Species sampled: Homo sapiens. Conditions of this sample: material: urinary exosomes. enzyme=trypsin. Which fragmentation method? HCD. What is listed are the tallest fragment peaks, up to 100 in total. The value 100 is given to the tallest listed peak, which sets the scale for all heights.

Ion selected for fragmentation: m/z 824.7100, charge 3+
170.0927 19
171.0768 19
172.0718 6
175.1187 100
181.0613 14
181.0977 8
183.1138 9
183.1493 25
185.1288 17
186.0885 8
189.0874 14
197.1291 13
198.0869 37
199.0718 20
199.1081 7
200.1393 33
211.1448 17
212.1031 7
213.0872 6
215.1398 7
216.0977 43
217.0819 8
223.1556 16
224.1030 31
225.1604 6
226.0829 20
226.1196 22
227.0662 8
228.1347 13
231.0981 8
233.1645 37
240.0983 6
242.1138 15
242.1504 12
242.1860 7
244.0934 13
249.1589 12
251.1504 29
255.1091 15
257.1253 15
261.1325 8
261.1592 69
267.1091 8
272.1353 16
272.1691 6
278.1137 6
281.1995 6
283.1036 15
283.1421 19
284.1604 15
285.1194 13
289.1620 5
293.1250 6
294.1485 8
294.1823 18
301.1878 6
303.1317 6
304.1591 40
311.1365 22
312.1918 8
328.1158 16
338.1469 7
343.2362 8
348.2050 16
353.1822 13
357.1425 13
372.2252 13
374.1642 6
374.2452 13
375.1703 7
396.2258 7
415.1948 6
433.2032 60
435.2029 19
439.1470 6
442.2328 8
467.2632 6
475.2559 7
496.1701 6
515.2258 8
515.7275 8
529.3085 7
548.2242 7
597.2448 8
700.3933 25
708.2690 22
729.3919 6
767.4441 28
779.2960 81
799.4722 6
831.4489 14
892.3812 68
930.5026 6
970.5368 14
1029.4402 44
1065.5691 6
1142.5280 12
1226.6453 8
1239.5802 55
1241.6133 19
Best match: ASTNIQDTEGNTPLHLAC[+57.0215]DEER picked at isotope +1 (prob. 90%)
Mods: carbamidomethylation on C18
Formula: C99H159N31O41S
Calculated monoisotopic mass: 2470.1030 Da
Intensity explained: 35%
Bond coverage: 11 of 21
Species: Homo sapiens
Order taken from the database: A1-N4, I5-T12
Peak annotations: 175.1187 = y1+, 779.2960 = y6+, 892.3812 = y7+, 433.2032 = y3+, 1239.5802 = y10+, 1029.4402 = y8+, 304.1591 = y2+, 708.2690 = y5+, 294.1823 = int(TPL-H2O), 348.2050 = int(PLH), 242.1138 = b3-H2O+, 285.1194 = int(STN-H2O), 357.1425 = b4-NH3+, 1142.5280 = y9+, 312.1918 = int(TPL), 515.7275 = y8++ isotope, 515.2258 = y8++, 548.2242 = y4+, 374.1642 = b4+, 415.1948 = y3-H2O+, 303.1317 = int(STN)